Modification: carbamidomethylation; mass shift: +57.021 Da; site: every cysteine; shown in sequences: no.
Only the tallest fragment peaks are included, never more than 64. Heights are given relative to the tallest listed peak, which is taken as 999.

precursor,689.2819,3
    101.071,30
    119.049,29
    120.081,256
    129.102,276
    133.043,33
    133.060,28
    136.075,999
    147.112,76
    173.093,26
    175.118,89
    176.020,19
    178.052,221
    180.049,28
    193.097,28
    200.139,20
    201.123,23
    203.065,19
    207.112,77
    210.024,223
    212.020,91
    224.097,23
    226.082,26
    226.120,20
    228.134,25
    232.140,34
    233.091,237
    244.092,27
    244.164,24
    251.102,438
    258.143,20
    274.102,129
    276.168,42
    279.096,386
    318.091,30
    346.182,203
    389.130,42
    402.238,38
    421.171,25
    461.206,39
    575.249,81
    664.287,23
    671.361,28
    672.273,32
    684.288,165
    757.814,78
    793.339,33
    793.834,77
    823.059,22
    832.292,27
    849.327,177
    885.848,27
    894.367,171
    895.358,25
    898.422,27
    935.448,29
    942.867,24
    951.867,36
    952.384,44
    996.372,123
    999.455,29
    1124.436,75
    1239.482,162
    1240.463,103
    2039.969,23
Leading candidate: YDSDAFKDQFCNNDNGR
Assignment confidence: 0.99
Alternatives: n/a
Cleavages seen: 14 of 16 | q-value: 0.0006 | Source protein: Uncharacterized protein (DDB_G0284169, Q54Q29) | Observed mass: 2064.824 Da | Order not shown by the fragments: S3-D4, C11-N12
Fragment matches: imm Q (101.071); imm F (120.081); imm C(cam) (133.043); imm Y (136.075); y1 (175.118); DS internal (203.065); y2 (232.140); DQ internal (244.092); a2 (251.102); SDA internal (274.102); FK internal (276.168); b2 (279.096); DSD internal (318.091); y3 (346.182); DSDA internal (389.130); SDAF internal (421.171); y4 (461.206); y5 (575.249); y6-NH3 (672.273); y11^2 (684.288); y12^2 (757.814); y13^2 (793.339); y7-NH3 (832.292); y7 (849.327); y15-NH3^2 (885.848); y15^2 (894.367); y16-H2O^2 (942.867); y16^2 (951.867); y8 (996.372); y9 (1124.436); y10 (1239.482)

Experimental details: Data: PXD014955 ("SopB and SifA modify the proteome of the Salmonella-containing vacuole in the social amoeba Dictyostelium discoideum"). Species in the dataset: Dictyostelium discoideum and Salmonella enterica subsp. enterica serovar Typhimurium str. 14028S. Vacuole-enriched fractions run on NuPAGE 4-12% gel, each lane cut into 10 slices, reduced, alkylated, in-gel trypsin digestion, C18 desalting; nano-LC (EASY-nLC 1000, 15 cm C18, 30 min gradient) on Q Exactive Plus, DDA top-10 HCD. Sample conditions: fraction: gel slice 1. The peptides come from proteins digested with trypsin. Fragmentation = HCD.